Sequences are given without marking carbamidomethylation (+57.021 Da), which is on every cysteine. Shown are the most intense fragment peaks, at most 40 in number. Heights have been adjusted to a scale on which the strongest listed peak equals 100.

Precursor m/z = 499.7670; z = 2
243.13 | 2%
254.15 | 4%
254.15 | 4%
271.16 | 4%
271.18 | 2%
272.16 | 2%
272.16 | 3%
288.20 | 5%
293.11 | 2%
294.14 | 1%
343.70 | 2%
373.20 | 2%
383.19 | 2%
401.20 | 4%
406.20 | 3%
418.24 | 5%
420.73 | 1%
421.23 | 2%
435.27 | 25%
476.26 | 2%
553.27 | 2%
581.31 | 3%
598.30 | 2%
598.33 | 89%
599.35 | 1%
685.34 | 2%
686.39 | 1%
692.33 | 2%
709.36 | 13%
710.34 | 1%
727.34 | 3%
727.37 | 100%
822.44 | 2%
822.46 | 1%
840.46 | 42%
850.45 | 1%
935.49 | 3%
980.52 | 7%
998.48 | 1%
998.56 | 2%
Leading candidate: GTLEYFLR (confidence 0.99)
PTMs: none
Molecular formula: C47H71N11O13
Calculated monoisotopic mass: 997.5233 Da
Precursor error: -3.8 ppm
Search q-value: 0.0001
Protein: Phenylalanine--tRNA ligase alpha subunit (pheS, B2UP39)
Residues: 225-232
Observed mass: 997.519 Da
Fragment matches: int. LE at 243.13 | b3-H2O at 254.15 | y2-NH3 at 271.18 | b3 at 272.16 | y2 at 288.20 | int. EY at 293.11 | a4 at 373.20 | b4-H2O at 383.19 | b4 at 401.20 | int. LEY at 406.20 | y3-NH3 at 418.24 | y6²⁺ at 420.73 | y3 at 435.27 | int. LEYF at 553.27 | y4-NH3 at 581.31 | y4 at 598.33 | y5-H2O at 709.36 | y5 at 727.37 | y6 at 840.46

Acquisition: The specimen is from Akkermansia muciniphila ATCC BAA-835. Sample details: strain: ATCC BAA-835; treatment: monoculture; medium: BHI base medium; material: cell pellet; time: 24 h. Digestion enzyme: trypsin. Instrument = timsTOF Pro.